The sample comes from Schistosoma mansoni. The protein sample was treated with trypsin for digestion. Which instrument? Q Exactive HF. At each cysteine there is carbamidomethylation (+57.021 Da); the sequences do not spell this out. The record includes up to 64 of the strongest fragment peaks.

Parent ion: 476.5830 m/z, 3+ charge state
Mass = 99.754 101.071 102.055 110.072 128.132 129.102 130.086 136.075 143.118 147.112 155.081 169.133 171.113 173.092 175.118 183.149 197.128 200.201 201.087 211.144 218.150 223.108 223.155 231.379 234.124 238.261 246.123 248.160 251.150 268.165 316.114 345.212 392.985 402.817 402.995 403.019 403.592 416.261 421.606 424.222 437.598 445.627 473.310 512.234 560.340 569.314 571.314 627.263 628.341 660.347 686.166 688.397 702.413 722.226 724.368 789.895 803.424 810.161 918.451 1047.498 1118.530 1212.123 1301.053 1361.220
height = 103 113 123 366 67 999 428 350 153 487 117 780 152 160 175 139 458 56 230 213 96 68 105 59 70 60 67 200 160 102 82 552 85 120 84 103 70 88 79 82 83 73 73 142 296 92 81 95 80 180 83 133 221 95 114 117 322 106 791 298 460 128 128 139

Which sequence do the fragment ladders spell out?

For precursor m/z 476.5830 and charge 3+: neutral mass 1426.727 Da.

Beginning at water plus a proton (19.018), read the y ions from the C-terminus:
y1 147.112: +128.094 = K
y2 248.160: +101.048 = T
y3 345.212: +97.052 = P
y4 473.310: +128.098 = K
y5 560.340: +87.030 = S
y6 688.397: +128.057 = Q
y7 803.424: +115.027 = D
y8 918.451: +115.027 = D
y9 1047.498: +129.047 = E
y10 1118.530: +71.032 = A
From the last y ion to the whole peptide (MH+): 309.20 = a gap that this step does not resolve

Partial sequence: [gap 309.20]AEDDQSKPTK.

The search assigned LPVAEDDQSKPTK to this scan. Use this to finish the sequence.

LPV accounts for the 309.20 gap (calc. 309.205).
Total: 1426.730 Da calculated, 1426.727 Da from the precursor.

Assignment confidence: high
Fragment assignments: 101.071 [imm(Q)]; 102.055 [imm(E)]; 129.102 [y1-H2O]; 130.086 [y1-NH3]; 147.112 [y1]; 183.149 [a2]; 211.144 [b2]; 248.160 [y2]; 268.165 [internal PVA]; 316.114 [internal AED]; 345.212 [y3]; 473.310 [y4]; 512.234 [internal PVAED]; 560.340 [y5]; 627.263 [internal PVAEDD]; 688.397 [y6]; 803.424 [y7]; 918.451 [y8]; 1047.498 [y9]; 1118.530 [y10]